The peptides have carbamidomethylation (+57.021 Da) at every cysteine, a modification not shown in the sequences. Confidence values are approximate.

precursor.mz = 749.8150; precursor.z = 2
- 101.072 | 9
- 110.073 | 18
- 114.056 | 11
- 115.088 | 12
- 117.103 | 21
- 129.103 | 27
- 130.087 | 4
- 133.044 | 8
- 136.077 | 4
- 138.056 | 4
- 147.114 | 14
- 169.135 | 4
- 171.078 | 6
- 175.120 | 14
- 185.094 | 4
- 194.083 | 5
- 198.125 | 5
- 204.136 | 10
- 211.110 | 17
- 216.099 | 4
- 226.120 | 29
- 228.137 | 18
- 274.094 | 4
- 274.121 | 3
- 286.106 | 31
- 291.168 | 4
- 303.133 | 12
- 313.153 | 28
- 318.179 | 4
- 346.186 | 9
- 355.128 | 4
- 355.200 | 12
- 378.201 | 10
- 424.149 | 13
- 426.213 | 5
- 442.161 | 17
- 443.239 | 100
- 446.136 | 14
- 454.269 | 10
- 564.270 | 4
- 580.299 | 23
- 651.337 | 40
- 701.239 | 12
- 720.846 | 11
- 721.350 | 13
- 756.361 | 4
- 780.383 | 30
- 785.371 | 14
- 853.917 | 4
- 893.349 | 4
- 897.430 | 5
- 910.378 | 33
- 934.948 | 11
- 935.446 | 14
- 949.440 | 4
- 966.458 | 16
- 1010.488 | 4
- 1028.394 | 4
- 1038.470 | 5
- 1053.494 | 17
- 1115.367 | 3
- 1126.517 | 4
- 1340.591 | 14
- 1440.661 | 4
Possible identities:
* (carb)-AGNCSWEAHPGNR [0.90]
Calculated monoisotopic mass: 1497.6168 Da | Share of listed intensity explained: 35% | Protein's organism: Homo sapiens
Peak assignments:
y4	443.24
y6	651.34
y7	780.38
y5	580.30
immonium H	110.07
y9	1053.49
y8	966.46
y1	175.12
y3	346.19
immonium C(cam)	133.04
y4-NH3	426.21
y8-NH3	949.44

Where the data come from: The sample was sourced from Homo sapiens. The sample: material: cell-derived extracellular matrix. Digestion protease: trypsin. The fragmentation method was HCD.